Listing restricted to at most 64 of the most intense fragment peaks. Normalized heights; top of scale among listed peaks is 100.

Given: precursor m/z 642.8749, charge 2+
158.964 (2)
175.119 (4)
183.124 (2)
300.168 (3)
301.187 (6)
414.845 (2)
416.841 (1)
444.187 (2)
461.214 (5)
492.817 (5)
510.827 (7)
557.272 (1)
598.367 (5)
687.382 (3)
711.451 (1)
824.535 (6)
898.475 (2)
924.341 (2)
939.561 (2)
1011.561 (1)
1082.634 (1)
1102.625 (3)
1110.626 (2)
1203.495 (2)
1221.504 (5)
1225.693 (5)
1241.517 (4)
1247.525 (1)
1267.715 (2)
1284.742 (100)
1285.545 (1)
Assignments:
ion	m/z
y1	175.12
y5	598.37
y6	711.45
y7	824.54
y8	939.56
y9	1102.63
b1	183.12
b3	461.21
b5	687.38
b7	898.48
b8	1011.56
b9	1110.63
b3-NH3	444.19
b4-NH3	557.27
a9	1082.63
p	1284.74
Proposed peptide: [Delta:H(2)C(2)]-RYDLIPNIVR
Reliability: 0.90
Runners-up: none found
Modified residues: an acetaldehyde adduct on the N-terminus | Matched intensity: 74% | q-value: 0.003 | Neutral mass: 1283.735 Da | Stretches of unproven order: P6-N7

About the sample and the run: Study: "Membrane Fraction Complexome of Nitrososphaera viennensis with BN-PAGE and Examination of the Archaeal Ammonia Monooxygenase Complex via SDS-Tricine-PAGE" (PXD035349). The sample is from Nitrososphaera viennensis EN76. The sample: strain: EN76; material: membrane fraction; medium: freshwater medium with ammonium chloride and pyruvate; setting: continuous bioreactor culture; extract: n-dodecyl-beta-D-maltoside solubilised membrane proteins, gel bands. Proteins were cut into peptides with trypsin. The instrument was Q Exactive HF. Charge deconvolution was applied to those fragments whose charge was readable.